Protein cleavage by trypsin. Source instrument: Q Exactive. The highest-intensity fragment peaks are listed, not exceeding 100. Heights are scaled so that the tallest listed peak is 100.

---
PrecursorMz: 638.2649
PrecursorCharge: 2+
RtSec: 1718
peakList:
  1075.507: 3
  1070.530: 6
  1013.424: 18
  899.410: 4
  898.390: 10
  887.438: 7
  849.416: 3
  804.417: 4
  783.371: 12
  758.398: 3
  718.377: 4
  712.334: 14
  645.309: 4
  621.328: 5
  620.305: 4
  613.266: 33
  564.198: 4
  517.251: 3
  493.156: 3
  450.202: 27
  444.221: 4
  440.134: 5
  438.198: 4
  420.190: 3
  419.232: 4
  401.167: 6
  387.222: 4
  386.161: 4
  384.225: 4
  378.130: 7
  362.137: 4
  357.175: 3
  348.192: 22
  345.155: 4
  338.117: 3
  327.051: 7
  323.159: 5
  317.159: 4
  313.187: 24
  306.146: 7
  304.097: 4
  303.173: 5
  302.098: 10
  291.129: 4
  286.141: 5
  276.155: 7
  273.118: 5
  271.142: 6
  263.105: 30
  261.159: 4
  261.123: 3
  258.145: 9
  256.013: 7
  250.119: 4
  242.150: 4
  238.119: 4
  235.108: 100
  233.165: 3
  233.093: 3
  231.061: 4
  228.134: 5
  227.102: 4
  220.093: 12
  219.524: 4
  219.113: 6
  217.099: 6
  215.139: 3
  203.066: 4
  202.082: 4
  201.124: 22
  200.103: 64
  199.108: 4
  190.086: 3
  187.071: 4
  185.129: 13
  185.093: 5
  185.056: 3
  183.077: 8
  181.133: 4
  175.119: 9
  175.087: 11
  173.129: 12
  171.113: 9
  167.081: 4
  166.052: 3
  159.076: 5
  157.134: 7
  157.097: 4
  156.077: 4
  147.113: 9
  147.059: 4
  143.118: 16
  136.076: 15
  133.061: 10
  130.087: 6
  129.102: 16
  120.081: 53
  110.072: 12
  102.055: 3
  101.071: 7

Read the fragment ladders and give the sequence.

The neutral mass of the precursor (m/z 638.2649, 2+) is 1274.515 Da.

y-ion series, C-terminus onward, starting at 19.018 (water plus a proton):
y1 147.113: +128.095 = K
y2 276.155: +129.042 = E
y3 450.202: +174.047 = C(+71.04)
y4 613.266: +163.064 = Y
y5 712.334: +99.068 = V
y6 783.371: +71.037 = A
y7 898.390: +115.019 = D
y8 1013.424: +115.034 = D
What is left from the last y ion to MH+: 262.10 = tentatively D + F, or M + M, order unknown

Beginning at a proton (1.007), read the b ions from the N-terminus:
b2 263.105: +262.098 = tentatively D + F, or M + M, order unknown
b3 378.130: +115.025 = D
b4 493.156: +115.026 = D
b5 564.198: +71.042 = A

These singly charged ions give only part of the sequence: [262.098 Da]DDAVYC[Propionamide]EK.

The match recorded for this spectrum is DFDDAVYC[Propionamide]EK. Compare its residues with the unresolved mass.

DF weighs 262.095, for the gap of 262.098.
Whole peptide: calculated 1274.513 Da, measured 1274.515.

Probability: 99%
Assignments: {"imm E": 102.055, "imm F": 120.081, "y1-H2O": 129.102, "y1-NH3": 130.087, "imm Y": 136.076, "y1": 147.113, "a2": 235.108, "y2-H2O": 258.145, "b2": 263.105, "y2": 276.155, "int. DAV": 286.141, "int. DDA": 302.098, "b3": 378.130, "int. DDAV": 401.167, "y3": 450.202, "b4": 493.156, "b5": 564.198, "y4": 613.266, "y5": 712.334, "y6": 783.371, "y7": 898.390, "y8": 1013.424}